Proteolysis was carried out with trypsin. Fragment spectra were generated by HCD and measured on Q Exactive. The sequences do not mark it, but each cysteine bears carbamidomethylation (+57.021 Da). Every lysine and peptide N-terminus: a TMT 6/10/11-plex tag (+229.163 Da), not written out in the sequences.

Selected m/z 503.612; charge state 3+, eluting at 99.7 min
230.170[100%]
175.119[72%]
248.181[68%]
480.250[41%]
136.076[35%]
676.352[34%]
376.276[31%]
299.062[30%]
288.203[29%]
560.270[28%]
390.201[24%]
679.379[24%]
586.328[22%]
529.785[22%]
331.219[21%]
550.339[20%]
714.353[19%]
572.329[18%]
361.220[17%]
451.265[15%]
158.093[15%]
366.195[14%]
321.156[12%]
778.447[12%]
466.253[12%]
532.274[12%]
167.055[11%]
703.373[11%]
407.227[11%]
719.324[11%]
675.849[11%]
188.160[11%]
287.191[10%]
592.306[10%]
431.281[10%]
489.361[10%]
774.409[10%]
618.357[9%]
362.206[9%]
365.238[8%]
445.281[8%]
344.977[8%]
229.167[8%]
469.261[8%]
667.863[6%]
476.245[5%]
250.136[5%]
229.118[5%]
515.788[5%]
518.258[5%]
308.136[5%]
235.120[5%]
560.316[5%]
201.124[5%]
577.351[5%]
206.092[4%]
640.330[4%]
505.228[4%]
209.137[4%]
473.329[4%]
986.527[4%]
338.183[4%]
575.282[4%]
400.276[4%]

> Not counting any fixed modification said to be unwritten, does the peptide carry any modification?
None.

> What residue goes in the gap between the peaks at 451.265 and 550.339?
A difference of 99.074 is observed; it matches valine (V), residue mass 99.068.

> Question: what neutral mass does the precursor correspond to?
Neutral mass = 3 × (m/z − 1.00728) = 1507.814 Da.

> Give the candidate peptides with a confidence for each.
CQGRVEVLYR
Match probability: 99%

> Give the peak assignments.
intact tag 230.170 | y1 175.119 | b6²⁺ 480.250 | Y immonium 136.076 | b1 390.201 | y5 679.379 | b8²⁺ 586.328 | b7²⁺ 529.785 | y4 550.339 | b4-NH3 714.353 | y3 451.265 | y1-NH3 158.093 | b4²⁺ 366.195 | y2-NH3 321.156 | y6 778.447 | a1 362.206 | b9²⁺ 667.863 | b2 518.258 | y9²⁺ 560.316 | y2 338.183 | b3 575.282

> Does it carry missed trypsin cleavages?
Total missed: 1 (after R4).

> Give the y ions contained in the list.
y1, y2, y3, y4, y5, y6 and y9.

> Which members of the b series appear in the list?
b1, b2, b3, b4, b6, b7, b8 and b9.